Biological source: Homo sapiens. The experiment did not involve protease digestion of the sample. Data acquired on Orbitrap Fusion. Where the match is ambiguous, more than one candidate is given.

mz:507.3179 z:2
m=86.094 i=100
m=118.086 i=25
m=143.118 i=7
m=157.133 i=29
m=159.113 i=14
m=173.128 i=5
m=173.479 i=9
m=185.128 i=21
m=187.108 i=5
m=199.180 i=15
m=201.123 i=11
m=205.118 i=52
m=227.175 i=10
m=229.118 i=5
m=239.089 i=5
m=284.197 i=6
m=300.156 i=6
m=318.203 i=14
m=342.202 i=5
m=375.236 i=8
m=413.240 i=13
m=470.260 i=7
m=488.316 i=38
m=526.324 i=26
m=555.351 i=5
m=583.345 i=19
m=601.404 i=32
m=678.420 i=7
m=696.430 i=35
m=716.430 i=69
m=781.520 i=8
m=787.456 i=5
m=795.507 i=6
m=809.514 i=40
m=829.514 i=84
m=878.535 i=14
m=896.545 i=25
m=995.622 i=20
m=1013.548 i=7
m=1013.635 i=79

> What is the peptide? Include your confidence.
ILEGIGILSV
Probability: 98%

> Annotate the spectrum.
86.094	imm. L/I
118.086	y1
173.128	int. LS-CO
187.108	y2-H2O
199.180	a2
201.123	int. LS
205.118	y2
227.175	b2
284.197	int. IGI
300.156	int. LEG
318.203	y3
413.240	b4
526.324	b5
555.351	a6
583.345	b6
678.420	b7-H2O
696.430	b7
781.520	a8
787.456	y8
809.514	b8
878.535	b9-H2O
896.545	b9
Probable co-eluting peptide: ALLDIIRSL/2 at m/z 507.32, with b2 185.128, y3 375.236, y4 488.316, y5 601.404, y6 716.430, b7 795.507, y7 829.514